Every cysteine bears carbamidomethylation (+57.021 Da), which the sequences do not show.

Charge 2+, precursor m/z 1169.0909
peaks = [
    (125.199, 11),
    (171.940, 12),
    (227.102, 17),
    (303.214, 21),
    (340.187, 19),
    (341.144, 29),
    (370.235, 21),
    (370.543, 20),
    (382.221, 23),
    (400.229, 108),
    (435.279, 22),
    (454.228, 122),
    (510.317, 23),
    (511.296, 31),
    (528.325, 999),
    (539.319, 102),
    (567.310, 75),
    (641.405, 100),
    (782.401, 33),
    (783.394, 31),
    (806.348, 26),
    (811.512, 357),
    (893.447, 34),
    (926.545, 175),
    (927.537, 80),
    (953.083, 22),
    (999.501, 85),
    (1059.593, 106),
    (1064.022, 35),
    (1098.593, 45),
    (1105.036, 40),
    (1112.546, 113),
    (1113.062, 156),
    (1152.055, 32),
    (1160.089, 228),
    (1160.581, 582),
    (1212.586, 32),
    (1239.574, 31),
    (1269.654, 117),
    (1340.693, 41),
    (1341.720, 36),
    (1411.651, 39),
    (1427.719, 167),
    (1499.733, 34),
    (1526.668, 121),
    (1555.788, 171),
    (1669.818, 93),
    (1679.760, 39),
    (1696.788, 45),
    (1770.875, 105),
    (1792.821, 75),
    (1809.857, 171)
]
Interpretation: LPENLTNGASAGNGDDGLIPQRK [0.99]
Modified residues: none
Calculated mass: 2336.1721 Da
Matched intensity: 84%
Order taken from the database: G8-A9, G12-N13, G14-D15, G17-L18, P20-Q21, R22-K23
Assigned peaks: 303.214 y_2+; 528.325 y_4+; 641.405 y_5+; 811.512 y_7+; 926.545 y_8+; 1098.593 y_10+; 1269.654 y_12+; 1340.693 y_13+; 1427.719 y_14+; 1555.788 y_16+; 1669.818 y_17+; 1770.875 y_18+; 999.501 y_20++; 1064.022 y_21++; 1112.546 y_22++; 340.187 b_3+; 454.228 b_4+; 567.310 b_5+; 782.401 b_7+; 1411.651 b_15+; 1526.668 b_16+; 1696.788 b_18+; 1809.857 b_19+; 510.317 y_4-H2O+; 511.296 y_4-NH3+; 893.447 b_9-NH3+; 1679.760 b_18-NH3+; 1792.821 b_19-NH3+; 539.319 a_5+; 1160.089 p-H2O++; 1160.581 p-NH3++; 227.102 internal PE; 341.144 internal PEN; 382.221 internal PQR

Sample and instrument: In terms of species, the sample is from Homo sapiens. Ions fragmented via HCD.